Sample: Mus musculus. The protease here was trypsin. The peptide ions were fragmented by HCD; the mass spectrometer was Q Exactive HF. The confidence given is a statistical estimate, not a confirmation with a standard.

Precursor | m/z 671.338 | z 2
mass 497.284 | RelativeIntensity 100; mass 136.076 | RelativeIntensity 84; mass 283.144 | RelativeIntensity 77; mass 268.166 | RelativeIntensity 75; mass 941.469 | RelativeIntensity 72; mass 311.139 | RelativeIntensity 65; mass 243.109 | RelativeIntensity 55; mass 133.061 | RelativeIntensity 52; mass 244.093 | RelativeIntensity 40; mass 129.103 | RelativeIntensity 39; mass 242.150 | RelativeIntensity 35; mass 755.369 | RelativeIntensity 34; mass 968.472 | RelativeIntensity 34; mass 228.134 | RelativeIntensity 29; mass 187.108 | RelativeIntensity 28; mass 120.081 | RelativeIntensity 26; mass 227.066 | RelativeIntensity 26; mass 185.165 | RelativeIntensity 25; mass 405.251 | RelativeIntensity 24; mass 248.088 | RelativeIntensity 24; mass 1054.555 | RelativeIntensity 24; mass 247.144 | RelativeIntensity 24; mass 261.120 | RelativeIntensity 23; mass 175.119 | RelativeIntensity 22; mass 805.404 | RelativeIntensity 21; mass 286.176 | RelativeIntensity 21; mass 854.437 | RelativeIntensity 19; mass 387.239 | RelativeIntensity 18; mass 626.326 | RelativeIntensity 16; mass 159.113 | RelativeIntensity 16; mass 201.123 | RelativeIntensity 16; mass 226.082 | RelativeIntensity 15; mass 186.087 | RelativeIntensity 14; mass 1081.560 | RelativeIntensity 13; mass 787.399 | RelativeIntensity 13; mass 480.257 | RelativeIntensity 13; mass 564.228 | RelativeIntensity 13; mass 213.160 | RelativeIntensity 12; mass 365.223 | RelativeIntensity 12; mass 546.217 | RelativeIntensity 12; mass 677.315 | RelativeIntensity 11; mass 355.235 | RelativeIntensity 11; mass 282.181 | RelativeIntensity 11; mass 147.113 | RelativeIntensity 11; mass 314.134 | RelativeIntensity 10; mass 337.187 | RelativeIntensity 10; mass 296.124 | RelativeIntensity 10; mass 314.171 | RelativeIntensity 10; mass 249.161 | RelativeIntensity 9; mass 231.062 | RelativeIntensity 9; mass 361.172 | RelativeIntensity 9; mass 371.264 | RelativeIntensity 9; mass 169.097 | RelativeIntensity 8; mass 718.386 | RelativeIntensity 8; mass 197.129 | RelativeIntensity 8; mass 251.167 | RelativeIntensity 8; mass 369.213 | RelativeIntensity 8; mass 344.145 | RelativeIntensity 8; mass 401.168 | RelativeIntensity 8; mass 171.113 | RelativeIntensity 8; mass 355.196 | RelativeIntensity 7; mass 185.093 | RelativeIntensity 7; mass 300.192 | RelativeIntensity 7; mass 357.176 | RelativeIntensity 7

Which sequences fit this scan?
KLYPSESYLQN - confident, 99%

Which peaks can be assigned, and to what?
133.061 [y1]; 136.076 [Y immonium]; 243.109 [y2-H2O]; 244.093 [y2-NH3]; 261.120 [y2]; 296.124 [int. PSE-H2O]; 314.134 [int. PSE]; 357.176 [y3-NH3]; 387.239 [b3-H2O]; 401.168 [int. PSES]; 405.251 [b3]; 564.228 [int. PSESY]; 677.315 [int. PSESYL]; 718.386 [b6]; 787.399 [b7-H2O]; 805.404 [b7]; 968.472 [b8]; 1081.560 [b9]

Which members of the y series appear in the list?
y1 and y2.

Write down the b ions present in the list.
b3, b6, b7, b8 and b9.